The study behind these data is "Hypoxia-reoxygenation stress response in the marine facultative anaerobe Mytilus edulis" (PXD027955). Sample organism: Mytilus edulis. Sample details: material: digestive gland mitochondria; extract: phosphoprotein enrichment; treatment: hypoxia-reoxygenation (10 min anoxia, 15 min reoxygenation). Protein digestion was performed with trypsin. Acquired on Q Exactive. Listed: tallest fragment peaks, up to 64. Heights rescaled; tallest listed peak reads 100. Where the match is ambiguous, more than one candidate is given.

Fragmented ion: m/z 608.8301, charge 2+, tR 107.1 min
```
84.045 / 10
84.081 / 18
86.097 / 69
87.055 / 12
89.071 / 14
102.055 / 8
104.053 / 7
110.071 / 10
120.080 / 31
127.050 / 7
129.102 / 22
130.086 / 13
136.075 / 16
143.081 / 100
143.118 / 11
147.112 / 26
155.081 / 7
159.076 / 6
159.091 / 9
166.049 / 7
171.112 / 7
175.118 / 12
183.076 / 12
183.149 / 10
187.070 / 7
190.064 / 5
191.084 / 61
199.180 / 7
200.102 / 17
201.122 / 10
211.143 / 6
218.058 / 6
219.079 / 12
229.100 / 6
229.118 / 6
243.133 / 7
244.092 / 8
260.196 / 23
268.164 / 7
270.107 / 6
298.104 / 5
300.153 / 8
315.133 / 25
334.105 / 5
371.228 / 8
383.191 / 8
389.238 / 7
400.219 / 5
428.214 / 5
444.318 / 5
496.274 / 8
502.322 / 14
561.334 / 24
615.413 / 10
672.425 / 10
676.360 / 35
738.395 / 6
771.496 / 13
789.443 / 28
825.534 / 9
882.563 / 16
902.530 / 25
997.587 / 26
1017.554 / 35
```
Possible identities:
- AQDLIDALTTR 0.99
Molecular formula: C51H89N15O19
Calculated mass: 1215.6459 Da
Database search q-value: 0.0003
Species: Mytilus edulis
Observed mass: 1215.646 Da
Order not shown by the fragments: A1-Q2, A7-T10
Identified fragments: imm(Q-NH3) 84.045, imm(L/I) 86.097, y1 175.118, b2-NH3 183.076, b2 200.102, b3-NH3 298.104, internal IDA 300.153, b3 315.133, a4 400.219, b4 428.214, y5 561.334, y6 676.360, y7 789.443, y8 902.530, y9 1017.554